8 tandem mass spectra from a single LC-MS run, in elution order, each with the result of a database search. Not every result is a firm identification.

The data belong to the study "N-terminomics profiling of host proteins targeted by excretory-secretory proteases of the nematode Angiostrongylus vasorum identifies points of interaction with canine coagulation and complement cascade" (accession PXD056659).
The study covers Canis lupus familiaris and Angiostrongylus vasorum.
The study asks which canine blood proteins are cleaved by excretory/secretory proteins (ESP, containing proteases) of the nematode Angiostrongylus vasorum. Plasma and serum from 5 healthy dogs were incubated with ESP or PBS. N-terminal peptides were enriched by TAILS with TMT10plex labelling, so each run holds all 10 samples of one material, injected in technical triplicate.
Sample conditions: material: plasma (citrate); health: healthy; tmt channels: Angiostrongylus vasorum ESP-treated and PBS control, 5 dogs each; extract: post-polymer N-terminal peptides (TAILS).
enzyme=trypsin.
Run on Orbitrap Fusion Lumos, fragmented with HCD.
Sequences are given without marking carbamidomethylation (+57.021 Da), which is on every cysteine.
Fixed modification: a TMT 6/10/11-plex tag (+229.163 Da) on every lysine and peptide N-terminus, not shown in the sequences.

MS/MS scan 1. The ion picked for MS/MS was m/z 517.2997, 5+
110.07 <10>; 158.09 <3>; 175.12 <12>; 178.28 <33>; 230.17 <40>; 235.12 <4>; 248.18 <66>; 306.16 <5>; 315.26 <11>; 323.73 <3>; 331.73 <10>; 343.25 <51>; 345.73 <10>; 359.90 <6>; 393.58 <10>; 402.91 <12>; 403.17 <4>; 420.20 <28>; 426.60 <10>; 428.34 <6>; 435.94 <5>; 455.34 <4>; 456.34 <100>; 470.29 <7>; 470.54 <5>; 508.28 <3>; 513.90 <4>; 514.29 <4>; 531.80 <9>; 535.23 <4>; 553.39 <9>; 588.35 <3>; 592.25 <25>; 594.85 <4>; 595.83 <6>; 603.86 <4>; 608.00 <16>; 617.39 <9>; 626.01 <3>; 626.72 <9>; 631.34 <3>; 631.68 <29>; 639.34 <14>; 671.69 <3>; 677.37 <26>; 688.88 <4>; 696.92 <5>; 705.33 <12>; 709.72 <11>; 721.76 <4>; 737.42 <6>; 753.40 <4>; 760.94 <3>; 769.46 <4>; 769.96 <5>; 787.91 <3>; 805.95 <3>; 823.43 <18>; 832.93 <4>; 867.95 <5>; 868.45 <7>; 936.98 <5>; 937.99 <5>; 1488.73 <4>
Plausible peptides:
* ARLLPHASEVSQKIGDNMR isolated at M+2 90%
Monoisotopic mass: 2579.4372 Da
Protein match: Apolipoprotein A-IV (APOA4, A0A8P0SHW2)
Location: 111-129
Fragment ions: 230.17 = cleaved tag | 420.20 = y(3) | 592.25 = y(5) | 823.43 = y(13)-H2O++ | 639.34 = y(9)++ | 175.12 = y(1) | 705.33 = y(6) | 110.07 = imm H | 531.80 = y(7)++ | 595.83 = y(8)++ | 306.16 = y(2) | 535.23 = y(4) | 753.40 = y(11)++ | 688.88 = y(10)++ | 403.17 = y(3)-NH3 | 787.91 = y(12)-H2O++ | 158.09 = y(1)-NH3

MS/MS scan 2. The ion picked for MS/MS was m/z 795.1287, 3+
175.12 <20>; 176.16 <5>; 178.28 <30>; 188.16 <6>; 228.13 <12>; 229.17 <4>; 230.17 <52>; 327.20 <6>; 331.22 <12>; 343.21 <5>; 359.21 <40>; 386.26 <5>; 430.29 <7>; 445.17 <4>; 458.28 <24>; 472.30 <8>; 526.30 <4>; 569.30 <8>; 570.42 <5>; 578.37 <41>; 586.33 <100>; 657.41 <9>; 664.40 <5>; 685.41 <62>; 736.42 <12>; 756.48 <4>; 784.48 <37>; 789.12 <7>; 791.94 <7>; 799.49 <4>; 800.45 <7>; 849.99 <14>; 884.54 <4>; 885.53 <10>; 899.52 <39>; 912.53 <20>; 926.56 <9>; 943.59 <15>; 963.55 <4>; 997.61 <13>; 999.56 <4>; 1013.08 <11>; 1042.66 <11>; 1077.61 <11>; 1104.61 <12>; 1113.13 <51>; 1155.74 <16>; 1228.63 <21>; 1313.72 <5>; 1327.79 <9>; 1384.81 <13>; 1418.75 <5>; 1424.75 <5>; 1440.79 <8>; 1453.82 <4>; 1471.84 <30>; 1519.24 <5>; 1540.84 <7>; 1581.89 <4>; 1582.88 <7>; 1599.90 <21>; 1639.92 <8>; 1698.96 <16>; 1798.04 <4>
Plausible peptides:
* ENLKVLSVKFDDMR isolated at M+2 30%
* something else 70%
Fragment ions: 586.33 = b(3) | 230.17 = cleaved tag | 578.37 = b(6)++ | 359.21 = b(1) | 175.12 = y(1) | 1155.74 = b(6) | 943.59 = b(4) | 331.22 = a(1) | 1042.66 = b(5) | 926.56 = b(4)-NH3 | 569.30 = b(3)-NH3 | 472.30 = b(4)++

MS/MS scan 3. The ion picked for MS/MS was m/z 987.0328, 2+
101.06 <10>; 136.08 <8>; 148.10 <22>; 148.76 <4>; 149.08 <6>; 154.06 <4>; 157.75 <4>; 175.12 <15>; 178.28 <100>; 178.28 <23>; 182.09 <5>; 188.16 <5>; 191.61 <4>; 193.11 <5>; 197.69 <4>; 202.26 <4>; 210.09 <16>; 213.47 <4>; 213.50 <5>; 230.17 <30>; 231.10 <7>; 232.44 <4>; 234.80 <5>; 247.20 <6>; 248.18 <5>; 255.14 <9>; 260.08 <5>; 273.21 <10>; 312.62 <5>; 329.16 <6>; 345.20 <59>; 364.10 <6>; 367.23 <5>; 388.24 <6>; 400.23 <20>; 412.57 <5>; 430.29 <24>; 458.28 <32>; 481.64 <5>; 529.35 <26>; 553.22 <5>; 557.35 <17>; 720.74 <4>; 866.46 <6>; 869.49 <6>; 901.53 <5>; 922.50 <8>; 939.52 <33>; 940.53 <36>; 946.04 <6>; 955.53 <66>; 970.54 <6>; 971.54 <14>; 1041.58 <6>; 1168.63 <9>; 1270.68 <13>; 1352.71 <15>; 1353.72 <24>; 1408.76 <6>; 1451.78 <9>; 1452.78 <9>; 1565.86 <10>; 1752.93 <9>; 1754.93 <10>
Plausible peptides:
* DIVM(ox)TQTPPSLSVSPR 75%
* something else 25%
Fragment ions: 345.20 = b(1) | 940.53 = y(9) isotope | 939.52 = y(9) | 458.28 = b(2) | 230.17 = cleaved tag | 529.35 = a(3) | 1353.72 = y(13)-CH4SO isotope | 430.29 = a(2) | 557.35 = b(3) | 1352.71 = y(13)-CH4SO | 175.12 = y(1) | 1452.78 = y(14)-CH4SO isotope | 255.14 = y(2)-NH3 | 1451.78 = y(14)-CH4SO | 1168.63 = y(11) | 922.50 = y(9)-NH3 | 970.54 = b(7)-CH4SO | 869.49 = b(6)-CH4SO

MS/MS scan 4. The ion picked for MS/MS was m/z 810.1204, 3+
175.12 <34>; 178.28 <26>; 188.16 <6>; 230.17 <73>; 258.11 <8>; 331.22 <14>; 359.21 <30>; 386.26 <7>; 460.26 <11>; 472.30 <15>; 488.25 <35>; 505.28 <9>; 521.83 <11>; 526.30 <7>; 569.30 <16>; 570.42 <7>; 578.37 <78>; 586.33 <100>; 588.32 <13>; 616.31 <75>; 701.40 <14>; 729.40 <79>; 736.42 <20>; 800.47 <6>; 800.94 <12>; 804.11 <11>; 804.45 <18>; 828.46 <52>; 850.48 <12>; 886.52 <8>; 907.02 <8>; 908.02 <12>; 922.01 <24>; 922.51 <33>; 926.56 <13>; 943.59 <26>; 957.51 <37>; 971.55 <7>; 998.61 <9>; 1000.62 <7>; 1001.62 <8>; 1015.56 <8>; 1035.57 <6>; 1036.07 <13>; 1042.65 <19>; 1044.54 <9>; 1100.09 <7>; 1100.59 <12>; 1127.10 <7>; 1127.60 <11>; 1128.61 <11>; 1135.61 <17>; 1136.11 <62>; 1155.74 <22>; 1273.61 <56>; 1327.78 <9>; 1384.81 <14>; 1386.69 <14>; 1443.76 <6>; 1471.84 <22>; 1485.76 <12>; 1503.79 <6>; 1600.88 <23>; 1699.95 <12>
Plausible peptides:
* EVQQ(deam)VESGGELVKPGGSLR 65%
* EVQ(deam)QVESGGELVKPGGSLR 10%
* something else 25%
Fragment ions (first sequence): 578.37 = y(9)++ | 230.17 = cleaved tag | 1273.61 = b(10) | 175.12 = y(1) | 922.51 = b(13)++ isotope | 359.21 = b(1) | 943.59 = y(7) | 922.01 = b(13)++ | 1155.74 = y(9) | 1042.65 = y(8) | 804.45 = precursor-NH3+++ | 472.30 = y(7)++ | 1386.69 = b(11) | 331.22 = a(1) | 926.56 = y(7)-NH3 | 1036.07 = y(18)++ isotope | 1485.76 = b(12) | 521.83 = y(8)++ | 804.11 = precursor-H2O+++ | 570.42 = internal-LVK | 1035.57 = y(18)++

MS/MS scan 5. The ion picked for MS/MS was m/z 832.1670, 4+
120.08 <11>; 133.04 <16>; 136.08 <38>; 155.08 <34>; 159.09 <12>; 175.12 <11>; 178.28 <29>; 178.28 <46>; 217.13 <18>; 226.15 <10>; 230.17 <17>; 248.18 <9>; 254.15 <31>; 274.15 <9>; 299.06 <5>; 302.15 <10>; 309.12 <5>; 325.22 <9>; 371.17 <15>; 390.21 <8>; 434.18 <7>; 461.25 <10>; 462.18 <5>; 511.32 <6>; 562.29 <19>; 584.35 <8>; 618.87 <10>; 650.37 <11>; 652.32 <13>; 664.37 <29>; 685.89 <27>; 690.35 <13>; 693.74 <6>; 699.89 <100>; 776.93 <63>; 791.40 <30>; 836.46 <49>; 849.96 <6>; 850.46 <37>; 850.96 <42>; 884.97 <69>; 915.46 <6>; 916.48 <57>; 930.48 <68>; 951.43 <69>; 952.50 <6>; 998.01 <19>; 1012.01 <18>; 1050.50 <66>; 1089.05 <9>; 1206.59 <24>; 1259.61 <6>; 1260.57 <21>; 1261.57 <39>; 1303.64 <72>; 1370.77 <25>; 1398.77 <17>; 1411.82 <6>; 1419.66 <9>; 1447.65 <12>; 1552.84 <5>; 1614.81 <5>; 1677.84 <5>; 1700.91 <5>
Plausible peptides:
* GLSVRPLSQCAPGFCYPGVVCTQTASGAR 99%
Monoisotopic mass: 3324.6369 Da
Protein match: Cartilage oligomeric matrix protein (COMP, A0A8C0TII3)
Location: 81-109
Fragment ions: 699.89 = b(11)++ | 1303.64 = y(13) | 951.43 = y(9) | 930.48 = b(15)++ | 1050.50 = y(10) | 776.93 = b(13)++ | 850.96 = b(14)++ isotope | 136.08 = imm Y | 850.46 = b(14)++ | 155.08 = internal-PG | 254.15 = internal-PGV | 791.40 = y(8) | 664.37 = b(10)++ | 1370.77 = a(11) | 1206.59 = y(12) | 562.29 = y(6) | 1012.01 = b(16)++ | 1398.77 = b(11) | 230.17 = cleaved tag | 133.04 = imm C(cam) | 652.32 = y(13)++ | 690.35 = y(7) | 120.08 = imm F | 175.12 = y(1) | 461.25 = y(5) | 302.15 = internal-PGF | 1089.05 = b(18)++ | 390.21 = y(4) | 584.35 = b(9)++ | 511.32 = b(8)-H2O++ | 1259.61 = b(21)-NH3++ | 462.18 = internal-PGFC | 1552.84 = b(13)

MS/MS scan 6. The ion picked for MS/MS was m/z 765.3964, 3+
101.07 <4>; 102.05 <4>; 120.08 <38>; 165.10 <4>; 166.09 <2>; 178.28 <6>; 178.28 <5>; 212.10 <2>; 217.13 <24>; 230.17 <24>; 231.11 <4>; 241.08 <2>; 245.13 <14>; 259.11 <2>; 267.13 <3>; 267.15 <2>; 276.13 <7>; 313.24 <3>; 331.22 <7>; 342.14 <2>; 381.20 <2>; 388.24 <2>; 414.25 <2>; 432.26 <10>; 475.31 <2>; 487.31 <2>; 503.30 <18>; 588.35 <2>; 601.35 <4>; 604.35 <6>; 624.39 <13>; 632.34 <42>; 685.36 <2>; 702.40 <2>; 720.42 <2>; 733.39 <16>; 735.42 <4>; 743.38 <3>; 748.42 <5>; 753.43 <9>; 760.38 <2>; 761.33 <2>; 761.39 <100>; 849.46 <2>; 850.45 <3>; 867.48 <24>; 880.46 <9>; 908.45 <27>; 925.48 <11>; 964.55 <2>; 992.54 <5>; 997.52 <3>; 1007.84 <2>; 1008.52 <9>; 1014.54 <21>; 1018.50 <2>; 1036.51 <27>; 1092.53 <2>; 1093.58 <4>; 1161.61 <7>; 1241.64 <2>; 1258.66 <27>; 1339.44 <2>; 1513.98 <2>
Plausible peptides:
* TTAEEFQPFFNEKTF 99%
Monoisotopic mass: 2293.1672 Da
Protein match: Prothrombin (F2, A0A8C0SEK6)
Location: 314-328
Fragment ions: 761.39 = b(5) | 632.34 = b(4) | 120.08 = imm F | 908.45 = b(6) | 1258.66 = y(8) | 1036.51 = b(7) | 217.13 = internal-PF-CO | 230.17 = cleaved tag | 867.48 = y(5) | 1014.54 = y(6) | 503.30 = b(3) | 733.39 = a(5) | 245.13 = internal-PF | 624.39 = y(3) | 432.26 = b(2) | 753.43 = y(4) | 1008.52 = a(7) | 880.46 = a(6) | 1161.61 = y(7) | 331.22 = b(1) | 276.13 = internal-FQ | 604.35 = a(4) | 748.42 = internal-FNEK | 992.54 = internal-PFFNEK | 601.35 = internal-NEK | 102.05 = imm E | 101.07 = imm Q | 735.42 = y(4)-H2O | 850.45 = y(5)-NH3 | 743.38 = b(5)-H2O | 267.13 = y(2) | 997.52 = y(6)-NH3 | 414.25 = b(2)-H2O | 1241.64 = y(8)-NH3 | 849.46 = y(5)-H2O | 1018.50 = b(7)-H2O | 475.31 = a(3) | 166.09 = y(1) | 487.31 = internal-EK | 588.35 = internal-EKT | 702.40 = internal-NEKT

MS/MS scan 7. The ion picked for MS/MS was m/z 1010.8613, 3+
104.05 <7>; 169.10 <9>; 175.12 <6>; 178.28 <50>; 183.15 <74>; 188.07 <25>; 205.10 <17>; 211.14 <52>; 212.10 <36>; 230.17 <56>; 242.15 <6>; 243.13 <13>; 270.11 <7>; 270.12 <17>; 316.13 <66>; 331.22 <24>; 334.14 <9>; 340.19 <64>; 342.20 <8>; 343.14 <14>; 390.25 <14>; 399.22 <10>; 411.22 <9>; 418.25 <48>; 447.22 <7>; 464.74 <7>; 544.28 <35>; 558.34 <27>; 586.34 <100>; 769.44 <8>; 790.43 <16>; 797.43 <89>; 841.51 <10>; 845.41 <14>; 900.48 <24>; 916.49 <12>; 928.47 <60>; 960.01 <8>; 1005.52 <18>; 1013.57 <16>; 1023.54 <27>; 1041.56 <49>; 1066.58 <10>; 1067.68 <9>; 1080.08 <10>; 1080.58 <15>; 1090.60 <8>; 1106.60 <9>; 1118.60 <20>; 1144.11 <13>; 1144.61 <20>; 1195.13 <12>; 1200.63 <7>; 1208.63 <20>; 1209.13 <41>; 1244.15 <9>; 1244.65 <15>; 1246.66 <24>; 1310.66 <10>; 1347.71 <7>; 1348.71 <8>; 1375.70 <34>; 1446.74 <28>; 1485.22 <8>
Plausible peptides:
* TSPAPNMLPGDYKSQLQEAPLEW 99%
Monoisotopic mass: 3029.5574 Da
Fragment ions: 586.34 = b(4) | 797.43 = b(6) | 183.15 = internal-LP-CO | 316.13 = y(2)-H2O | 340.19 = internal-PLE | 928.47 = b(7) | 230.17 = cleaved tag | 211.14 = internal-LP | 1041.56 = b(8) | 418.25 = b(2) | 1209.13 = b(18)++ isotope | 212.10 = internal-PN | 544.28 = y(4) | 558.34 = a(4) | 1023.54 = b(15)++ | 331.22 = b(1) | 900.48 = a(7) | 1144.61 = b(17)++ isotope | 1208.63 = b(18)++ | 205.10 = y(1) | 790.43 = internal-PGDYK | 1013.57 = a(8) | 1080.58 = b(16)++ isotope | 1244.65 = b(19)++ isotope | 390.25 = a(2) | 343.14 = internal-PNM | 243.13 = internal-LE | 1144.11 = b(17)++ | 1310.66 = b(11) | 1080.08 = b(16)++ | 334.14 = y(2) | 1244.15 = b(19)++ | 411.22 = internal-EAPL | 169.10 = internal-PA | 769.44 = a(6) | 270.11 = internal-PGD | 104.05 = imm M | 447.22 = y(3) | 242.15 = internal-QL

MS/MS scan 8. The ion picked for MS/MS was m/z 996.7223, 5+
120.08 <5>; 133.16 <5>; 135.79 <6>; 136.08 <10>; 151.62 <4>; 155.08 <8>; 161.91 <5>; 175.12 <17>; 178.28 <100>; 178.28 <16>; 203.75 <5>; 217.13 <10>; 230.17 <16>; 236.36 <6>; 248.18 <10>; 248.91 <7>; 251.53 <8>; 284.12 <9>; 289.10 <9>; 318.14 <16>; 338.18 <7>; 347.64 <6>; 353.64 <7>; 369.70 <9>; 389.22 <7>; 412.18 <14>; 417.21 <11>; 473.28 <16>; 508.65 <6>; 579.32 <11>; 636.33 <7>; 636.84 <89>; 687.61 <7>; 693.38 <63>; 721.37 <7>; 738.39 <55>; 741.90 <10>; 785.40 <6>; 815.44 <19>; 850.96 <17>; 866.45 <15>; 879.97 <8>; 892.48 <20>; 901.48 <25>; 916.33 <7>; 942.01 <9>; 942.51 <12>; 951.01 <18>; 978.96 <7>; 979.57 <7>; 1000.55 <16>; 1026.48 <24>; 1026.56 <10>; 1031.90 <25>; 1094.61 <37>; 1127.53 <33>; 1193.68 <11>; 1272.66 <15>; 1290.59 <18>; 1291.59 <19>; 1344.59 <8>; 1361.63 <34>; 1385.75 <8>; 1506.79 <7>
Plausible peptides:
* TCPKPDDIPFATVVPLKTFYDPGEQIAYTCQPGYVFR isolated at M+1 98%
Monoisotopic mass: 4977.5694 Da
Protein match: Beta-2-glycoprotein 1 (APOH, P33703)
Location: 22-58
Fragment ions: 636.84 = b(7)++ | 693.38 = b(8)++ | 738.39 = y(6) | 1361.63 = y(11) | 1127.53 = y(9) | 901.48 = b(12)++ | 1031.90 = b(21)+++ | 1026.48 = y(8) | 892.48 = b(12)-H2O++ | 1291.59 = y(10) isotope | 815.44 = b(10)++ | 1290.59 = y(10) | 951.01 = b(13)++ | 175.12 = y(1) | 850.96 = b(11)++ | 1000.55 = b(14)++ | 230.17 = cleaved tag | 318.14 = internal-PGY | 473.28 = b(4)++ | 1272.66 = b(7) | 866.45 = y(7) | 412.18 = internal-PGEQ | 942.51 = b(13)-H2O++ isotope | 579.32 = b(6)++ | 417.21 = internal-PFAT | 741.90 = b(9)++ | 136.08 = imm Y | 289.10 = internal-CQ | 942.01 = b(13)-H2O++ | 284.12 = internal-PGE | 369.70 = y(6)++ | 155.08 = internal-PG | 1385.75 = b(8) | 1344.59 = y(11)-NH3 | 979.57 = internal-PLKTFY | 721.37 = y(6)-NH3 | 120.08 = imm F